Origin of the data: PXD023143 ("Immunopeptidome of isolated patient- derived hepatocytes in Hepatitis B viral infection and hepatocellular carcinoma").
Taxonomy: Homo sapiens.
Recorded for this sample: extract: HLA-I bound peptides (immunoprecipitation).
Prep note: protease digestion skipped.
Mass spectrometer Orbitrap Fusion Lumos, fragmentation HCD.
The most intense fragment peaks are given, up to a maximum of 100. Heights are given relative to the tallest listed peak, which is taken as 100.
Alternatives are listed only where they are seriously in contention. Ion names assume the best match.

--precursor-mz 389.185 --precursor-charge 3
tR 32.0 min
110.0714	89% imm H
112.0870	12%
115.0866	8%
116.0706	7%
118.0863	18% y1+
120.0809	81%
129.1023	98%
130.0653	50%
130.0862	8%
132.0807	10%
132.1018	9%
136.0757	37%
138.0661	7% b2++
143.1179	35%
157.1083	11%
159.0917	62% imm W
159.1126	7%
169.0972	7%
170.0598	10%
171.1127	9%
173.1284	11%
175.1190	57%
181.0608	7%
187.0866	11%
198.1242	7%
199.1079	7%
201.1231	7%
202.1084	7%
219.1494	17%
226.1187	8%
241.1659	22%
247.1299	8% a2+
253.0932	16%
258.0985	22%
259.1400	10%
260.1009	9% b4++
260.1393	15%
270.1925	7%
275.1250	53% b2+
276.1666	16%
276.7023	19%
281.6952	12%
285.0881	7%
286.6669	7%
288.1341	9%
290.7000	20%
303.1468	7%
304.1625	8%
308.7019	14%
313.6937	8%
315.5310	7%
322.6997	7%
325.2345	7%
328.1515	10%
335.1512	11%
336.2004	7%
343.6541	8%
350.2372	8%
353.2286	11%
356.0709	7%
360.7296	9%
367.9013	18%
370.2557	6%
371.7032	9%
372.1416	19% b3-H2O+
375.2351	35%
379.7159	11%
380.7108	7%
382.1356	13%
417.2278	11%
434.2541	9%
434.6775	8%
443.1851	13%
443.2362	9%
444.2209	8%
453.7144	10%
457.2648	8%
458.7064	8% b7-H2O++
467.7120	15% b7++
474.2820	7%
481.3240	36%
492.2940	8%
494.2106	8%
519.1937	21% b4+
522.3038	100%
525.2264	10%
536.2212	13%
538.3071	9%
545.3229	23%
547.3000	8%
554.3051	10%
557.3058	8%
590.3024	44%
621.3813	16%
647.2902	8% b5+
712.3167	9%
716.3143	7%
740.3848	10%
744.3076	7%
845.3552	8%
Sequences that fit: {"HHDEKTWNV": 0.95}
Mods: none | Chemical formula: C51H72N16O16 | Theoretical neutral mass: 1164.5312 Da | Backbone bonds with an ion: 5 of 8 | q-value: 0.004 | From protein: Phosphatidylinositol 3-kinase regulatory subunit alpha (PIK3R1, P27986) | Residues: 618-626 | Neutral mass: 1164.533 Da | Stretches of unproven order: D3-E4, T6-W7
Probably co-isolated: RLM(+15.99)KVFVTR/3 at m/z 389.23, with 175.1190: y1+; 270.1925: b2+; 276.1666: y2+; 375.2351: y3+; 417.2278: b3+; 522.3038: y4+; 545.3229: b4+